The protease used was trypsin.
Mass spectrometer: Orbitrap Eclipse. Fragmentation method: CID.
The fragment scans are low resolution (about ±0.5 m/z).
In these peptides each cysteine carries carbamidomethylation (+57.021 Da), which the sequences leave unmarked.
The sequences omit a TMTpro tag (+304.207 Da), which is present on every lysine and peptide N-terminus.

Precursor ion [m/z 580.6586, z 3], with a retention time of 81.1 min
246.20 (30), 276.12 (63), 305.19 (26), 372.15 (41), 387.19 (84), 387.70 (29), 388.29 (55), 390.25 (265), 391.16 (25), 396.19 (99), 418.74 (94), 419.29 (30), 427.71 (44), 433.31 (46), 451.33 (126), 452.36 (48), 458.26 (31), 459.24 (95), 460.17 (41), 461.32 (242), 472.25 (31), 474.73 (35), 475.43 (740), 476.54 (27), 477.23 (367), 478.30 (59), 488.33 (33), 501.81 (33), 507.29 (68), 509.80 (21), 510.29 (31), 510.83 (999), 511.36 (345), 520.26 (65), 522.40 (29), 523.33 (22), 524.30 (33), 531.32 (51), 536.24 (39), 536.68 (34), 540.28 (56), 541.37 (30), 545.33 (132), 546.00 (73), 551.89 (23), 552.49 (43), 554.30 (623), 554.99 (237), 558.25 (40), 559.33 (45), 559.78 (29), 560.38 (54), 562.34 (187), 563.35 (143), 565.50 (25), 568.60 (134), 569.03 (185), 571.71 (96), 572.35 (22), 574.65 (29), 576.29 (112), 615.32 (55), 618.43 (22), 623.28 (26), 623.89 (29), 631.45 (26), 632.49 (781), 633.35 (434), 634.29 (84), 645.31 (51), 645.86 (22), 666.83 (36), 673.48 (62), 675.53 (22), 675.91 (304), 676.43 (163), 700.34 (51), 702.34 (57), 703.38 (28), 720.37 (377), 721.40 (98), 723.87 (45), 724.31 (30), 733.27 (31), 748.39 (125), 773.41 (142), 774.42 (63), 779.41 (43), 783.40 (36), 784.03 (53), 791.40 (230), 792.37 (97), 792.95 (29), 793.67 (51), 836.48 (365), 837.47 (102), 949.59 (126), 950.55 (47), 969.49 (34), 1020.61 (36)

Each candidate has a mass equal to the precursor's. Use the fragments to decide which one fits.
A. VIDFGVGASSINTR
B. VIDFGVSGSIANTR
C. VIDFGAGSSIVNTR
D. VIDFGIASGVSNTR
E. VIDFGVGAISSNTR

Answer: D, VIDFGIASGVSNTR. Matched b and y ions by option: 8 for A, 9 for B, 8 for C, 15 for D and 9 for E.

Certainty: firm
Matched peaks: b7 2+ at 510.83 | b10 2+ or b3 at 632.49 | b6 2+ at 475.43 | b8 2+ at 554.30 | y6 at 633.35 | y7 at 720.37 | y4 at 477.23 | b5 at 836.48 | b11 2+ at 675.91 | y3 at 390.25 | y11 2+ at 554.99 | y8 at 791.40 | y8-H2O at 773.41 | b8-H2O 2+ at 545.33 | b6 at 949.59 | y5 at 576.29 | b5 iso1 at 837.47 | y8 2+ at 396.19 | y7 iso1 at 721.40 | y8 iso1 at 792.37 | y4-H2O at 459.24 | b5 2+ at 418.74 | y6 iso1 at 634.29 | y8-H2O 2+ at 387.19 | y8-H2O iso1 at 774.42 | y2 at 276.12 | y4 iso1 at 478.30 | b6 iso1 at 950.55 | y5-NH3 at 559.33 | b4 at 779.41 | b7 at 1020.61 | y3 iso1 at 391.16